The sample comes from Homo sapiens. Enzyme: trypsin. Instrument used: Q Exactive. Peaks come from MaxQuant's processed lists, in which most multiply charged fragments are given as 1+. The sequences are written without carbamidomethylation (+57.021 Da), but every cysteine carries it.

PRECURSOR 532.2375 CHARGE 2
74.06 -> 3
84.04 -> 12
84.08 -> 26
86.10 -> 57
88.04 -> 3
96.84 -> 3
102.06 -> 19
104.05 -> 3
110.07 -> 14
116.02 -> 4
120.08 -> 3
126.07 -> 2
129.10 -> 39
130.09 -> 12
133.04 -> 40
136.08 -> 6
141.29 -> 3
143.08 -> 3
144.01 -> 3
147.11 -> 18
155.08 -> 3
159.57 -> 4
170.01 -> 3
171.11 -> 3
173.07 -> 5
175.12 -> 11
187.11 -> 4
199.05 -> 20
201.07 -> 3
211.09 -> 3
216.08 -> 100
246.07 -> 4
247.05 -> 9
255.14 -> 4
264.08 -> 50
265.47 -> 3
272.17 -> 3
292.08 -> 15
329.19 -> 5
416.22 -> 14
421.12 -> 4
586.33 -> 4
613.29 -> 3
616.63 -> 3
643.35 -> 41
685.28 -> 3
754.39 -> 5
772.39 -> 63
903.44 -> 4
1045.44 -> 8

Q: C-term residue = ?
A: The residue is arginine (R).

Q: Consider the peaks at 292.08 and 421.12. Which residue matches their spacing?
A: The distance between the peaks is 129.04, which fits the residue mass of glutamate (E), 129.04.

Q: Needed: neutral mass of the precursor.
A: A neutral mass of 1062.460 Da follows from (m/z − 1.00728) × 2.

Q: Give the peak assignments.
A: y1+ +R (175.12), y2+ +P (272.17), y3+ +G (329.19), y4+ +S (416.22), y6+ +GL (586.33), y7+ +G (643.35), y8+ +E (772.39), y9+ +M (903.44), b2+ +CM (292.08), b3+ +E (421.12), y2-NH3+ (255.14), y8-H2O+ (754.39), a1+ (133.04), a2+ (264.08), internal GP (155.08), internal GL (171.11), Imm-E-H2O (84.04), Imm-L/I (86.10), Imm-E (102.06), Imm-M (104.05)

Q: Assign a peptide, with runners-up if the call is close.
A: CMEGGLSGPR
ID confidence: very strong

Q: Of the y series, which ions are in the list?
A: y1, y2, y3, y4, y6, y7, y8 and y9.

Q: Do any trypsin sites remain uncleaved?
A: The peptide contains none.

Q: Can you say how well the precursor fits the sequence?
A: The computed m/z is 532.2366; the error is therefore +1.7 ppm.

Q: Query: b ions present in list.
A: b2 and b3.